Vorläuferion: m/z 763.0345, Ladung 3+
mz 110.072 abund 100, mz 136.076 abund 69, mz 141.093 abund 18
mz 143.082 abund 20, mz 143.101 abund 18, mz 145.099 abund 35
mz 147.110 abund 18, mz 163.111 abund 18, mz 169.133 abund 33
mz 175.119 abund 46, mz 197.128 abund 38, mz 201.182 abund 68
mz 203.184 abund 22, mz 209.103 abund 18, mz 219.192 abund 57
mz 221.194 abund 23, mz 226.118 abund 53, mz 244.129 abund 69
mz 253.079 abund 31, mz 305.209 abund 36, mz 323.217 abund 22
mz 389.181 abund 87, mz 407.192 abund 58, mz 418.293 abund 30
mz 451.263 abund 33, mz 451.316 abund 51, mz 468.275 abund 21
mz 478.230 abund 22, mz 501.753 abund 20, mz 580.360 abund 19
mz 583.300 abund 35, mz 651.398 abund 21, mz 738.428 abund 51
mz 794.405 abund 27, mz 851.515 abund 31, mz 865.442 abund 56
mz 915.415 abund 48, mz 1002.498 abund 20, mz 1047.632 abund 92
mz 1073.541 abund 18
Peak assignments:
y_1 +R: 175.12
y_3 +YL: 451.26
y_6 +EVD: 794.41
y_7 +A: 865.44
y_8 +H: 1002.50
y_8++: 501.75
y_9 +A: 1073.54
b_1 +[iTRAQ8plex]-Y: 468.28
b_2 +D: 583.30
b_5 +MSN: 915.42
Imm-H: 110.07
Imm-Y: 136.08
Proposed sequence: [iTRAQ8plex]-YDMSNIADAHAEVDYLR
P(correct): 0.99
Mods: an iTRAQ 8-plex tag on the N-terminus | Molecular formula: C92[13C]7H151N26[15N]O33S | Theoretical neutral mass: 2286.0894 Da | Share of listed intensity explained: 32% | Bonds covered: 9 of 16 | Observed mass: 2286.082 Da | Order not shown by the fragments: M3-N5, I6-D8, E12-D14, Y15-L16

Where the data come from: Organism(s): Penaeus vannamei. The sample: material: hepatopancreas; treatment: white spot syndrome virus infection; time: 12 h post infection. The protease here was trypsin. The experiment used Q Exactive HF as its mass spectrometer.